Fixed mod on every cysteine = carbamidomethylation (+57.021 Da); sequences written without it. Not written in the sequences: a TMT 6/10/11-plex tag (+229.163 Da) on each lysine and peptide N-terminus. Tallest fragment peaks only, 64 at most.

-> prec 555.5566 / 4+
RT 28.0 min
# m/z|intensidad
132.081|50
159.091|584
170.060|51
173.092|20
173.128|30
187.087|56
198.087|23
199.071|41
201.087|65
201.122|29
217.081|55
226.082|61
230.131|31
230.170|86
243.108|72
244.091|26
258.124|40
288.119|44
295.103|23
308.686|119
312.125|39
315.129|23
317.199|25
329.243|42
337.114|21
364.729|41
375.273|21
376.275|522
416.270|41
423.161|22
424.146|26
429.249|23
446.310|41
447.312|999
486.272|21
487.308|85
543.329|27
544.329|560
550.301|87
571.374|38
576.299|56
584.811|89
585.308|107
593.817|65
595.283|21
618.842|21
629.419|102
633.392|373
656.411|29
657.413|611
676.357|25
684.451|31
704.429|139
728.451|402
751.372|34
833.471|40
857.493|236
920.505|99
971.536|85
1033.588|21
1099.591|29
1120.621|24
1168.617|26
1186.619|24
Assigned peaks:
376.275  y1
447.312  y2
633.392  y3
317.199  y3²⁺
704.429  y4
833.471  y5
920.505  y6
1033.588  y7
1120.621  y8
416.270  b2
487.308  b3
544.329  b4
657.413  b5
728.451  b6
857.493  b7
971.536  b8
1099.591  b9
1186.619  b10
308.686  y3-NH3²⁺
1168.617  b10-H2O
629.419  a5
173.092  internal-AE-CO
173.128  internal-SL-CO
199.071  internal-SE-H2O
201.087  internal-AE
201.122  internal-SL
217.081  internal-SE
226.082  internal-EN-H2O
230.131  internal-AW-CO
243.108  internal-NQ
244.091  internal-EN
258.124  internal-AW
288.119  internal-SEA
315.129  internal-AEN
159.091  imm(W)
230.170  whole tag
Proposed peptide: VSAGLAENQSLSEAWAK, 0.99
Formula: C92[13C]8H161N23[15N]2O31
Theoretical neutral mass: 2218.1999 Da
Share of listed intensity explained: 84%
Protein: Photosystem II CP47 reaction center protein (psbB, P56777)
Protein positions: 288-304
Taxon: Arabidopsis thaliana
Stretches of unproven order: V1-S2

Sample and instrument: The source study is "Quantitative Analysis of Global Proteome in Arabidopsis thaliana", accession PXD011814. Sample species: Arabidopsis thaliana. Recorded for this sample: material: seedling. The protease here was trypsin. Mass spectrometer Q Exactive, fragmentation HCD.